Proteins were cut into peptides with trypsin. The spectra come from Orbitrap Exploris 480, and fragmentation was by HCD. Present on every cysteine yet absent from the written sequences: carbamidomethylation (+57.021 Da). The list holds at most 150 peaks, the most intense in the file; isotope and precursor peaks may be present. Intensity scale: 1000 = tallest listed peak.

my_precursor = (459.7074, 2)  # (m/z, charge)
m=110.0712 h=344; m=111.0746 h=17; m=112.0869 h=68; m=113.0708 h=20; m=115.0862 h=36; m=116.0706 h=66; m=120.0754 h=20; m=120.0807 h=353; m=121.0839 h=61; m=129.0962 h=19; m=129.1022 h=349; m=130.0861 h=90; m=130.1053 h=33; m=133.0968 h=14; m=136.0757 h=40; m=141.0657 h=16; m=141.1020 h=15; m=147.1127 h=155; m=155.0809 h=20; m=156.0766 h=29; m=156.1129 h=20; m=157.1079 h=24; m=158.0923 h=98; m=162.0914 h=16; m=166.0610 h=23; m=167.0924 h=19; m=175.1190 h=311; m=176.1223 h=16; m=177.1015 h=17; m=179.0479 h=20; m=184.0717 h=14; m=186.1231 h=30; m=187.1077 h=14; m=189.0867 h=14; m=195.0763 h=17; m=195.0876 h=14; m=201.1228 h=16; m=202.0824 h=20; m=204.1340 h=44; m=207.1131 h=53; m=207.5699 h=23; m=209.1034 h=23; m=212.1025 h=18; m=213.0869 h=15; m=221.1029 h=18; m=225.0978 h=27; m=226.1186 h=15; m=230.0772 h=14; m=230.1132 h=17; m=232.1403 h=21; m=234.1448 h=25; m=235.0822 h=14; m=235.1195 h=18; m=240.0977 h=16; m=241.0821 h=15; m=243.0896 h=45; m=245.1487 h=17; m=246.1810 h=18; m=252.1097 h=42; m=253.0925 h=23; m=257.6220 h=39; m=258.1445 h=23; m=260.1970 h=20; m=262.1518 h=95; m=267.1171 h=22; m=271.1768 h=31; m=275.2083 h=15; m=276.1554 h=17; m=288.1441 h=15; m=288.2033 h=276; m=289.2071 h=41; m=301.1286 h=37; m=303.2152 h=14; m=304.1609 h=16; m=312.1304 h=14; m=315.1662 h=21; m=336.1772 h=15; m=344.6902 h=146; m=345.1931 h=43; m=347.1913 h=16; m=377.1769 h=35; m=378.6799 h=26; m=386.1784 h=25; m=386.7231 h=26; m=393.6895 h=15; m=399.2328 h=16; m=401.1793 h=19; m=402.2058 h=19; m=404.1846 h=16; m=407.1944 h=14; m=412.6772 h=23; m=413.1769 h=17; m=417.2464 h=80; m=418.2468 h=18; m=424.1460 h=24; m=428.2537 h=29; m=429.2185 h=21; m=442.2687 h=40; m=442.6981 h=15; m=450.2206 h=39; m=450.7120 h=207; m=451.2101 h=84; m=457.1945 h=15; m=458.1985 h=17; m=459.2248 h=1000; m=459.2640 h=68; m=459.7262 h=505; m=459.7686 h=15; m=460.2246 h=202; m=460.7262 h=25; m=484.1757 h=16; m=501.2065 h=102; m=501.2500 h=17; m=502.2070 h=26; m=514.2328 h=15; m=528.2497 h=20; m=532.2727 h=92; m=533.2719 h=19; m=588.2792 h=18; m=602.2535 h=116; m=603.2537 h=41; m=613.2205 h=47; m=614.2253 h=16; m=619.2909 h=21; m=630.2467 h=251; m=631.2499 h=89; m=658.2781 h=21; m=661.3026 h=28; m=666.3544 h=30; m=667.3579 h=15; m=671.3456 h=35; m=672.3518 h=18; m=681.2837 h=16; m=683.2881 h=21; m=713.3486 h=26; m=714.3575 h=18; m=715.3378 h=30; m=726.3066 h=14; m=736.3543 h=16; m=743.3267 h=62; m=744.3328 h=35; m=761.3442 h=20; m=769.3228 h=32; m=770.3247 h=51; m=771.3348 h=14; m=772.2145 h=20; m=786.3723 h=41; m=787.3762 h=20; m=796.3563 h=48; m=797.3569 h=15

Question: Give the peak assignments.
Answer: 120.0807 is imm. F | 110.0712 is imm. H | 175.1190 is y(1) | 158.0923 is y(1)-NH3 | 262.1518 is y(2) | 112.0869 is imm. R-NH3 | 121.0839 is imm. F iso1 | 257.6220 is y(4)++ | 377.1769 is y(3) | 661.3026 is y(5) | 157.1079 is y(1)-H2O | 230.1132 is a(2) | 111.0746 is imm. H iso1 | 176.1223 is y(1) iso1 | 240.0977 is b(2)-H2O | 514.2328 is y(4) | 241.0821 is b(2)-NH3

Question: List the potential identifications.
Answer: QEFHDSR, high